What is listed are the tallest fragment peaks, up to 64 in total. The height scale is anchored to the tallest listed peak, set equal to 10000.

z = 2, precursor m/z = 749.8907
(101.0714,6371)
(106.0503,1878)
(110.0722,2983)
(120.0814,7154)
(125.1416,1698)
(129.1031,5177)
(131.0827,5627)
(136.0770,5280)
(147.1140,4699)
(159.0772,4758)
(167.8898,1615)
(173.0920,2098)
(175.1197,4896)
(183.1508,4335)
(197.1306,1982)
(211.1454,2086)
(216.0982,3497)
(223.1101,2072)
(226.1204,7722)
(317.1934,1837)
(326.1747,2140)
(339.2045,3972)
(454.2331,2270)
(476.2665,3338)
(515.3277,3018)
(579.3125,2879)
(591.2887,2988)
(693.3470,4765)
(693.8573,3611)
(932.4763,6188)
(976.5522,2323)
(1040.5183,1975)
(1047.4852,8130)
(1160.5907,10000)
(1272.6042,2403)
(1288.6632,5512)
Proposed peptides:
1. LPQLDNNIDVMAR: high
Calculated monoisotopic mass: 1497.7610 Da
Mass error: +3.9 ppm
Share of listed intensity explained: 41%
Backbone bonds with an ion: 8 of 12
Protein match: Ribonuclease Z (TRZ1, P36159)
Residues: 767-779
Protein's organism: Saccharomyces cerevisiae
Measured neutral mass: 1497.767 Da
Peaks accounted for: imm. Q at 101.0714, y(1) at 175.1197, a(2) at 183.1508, b(2) at 211.1454, b(3) at 339.2045, internal PQLD at 454.2331, y(4) at 476.2665, y(5) at 591.2887, y(12)++ at 693.3470, y(8) at 932.4763, y(9) at 1047.4852, y(10) at 1160.5907

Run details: The sample is from Saccharomyces cerevisiae. The sample: material: mitochondria; genotype: wild type; method: Orbitrap Exploris 480, DDA positive mode. Digestion of the proteins employed trypsin. Ion dissociation was performed by HCD.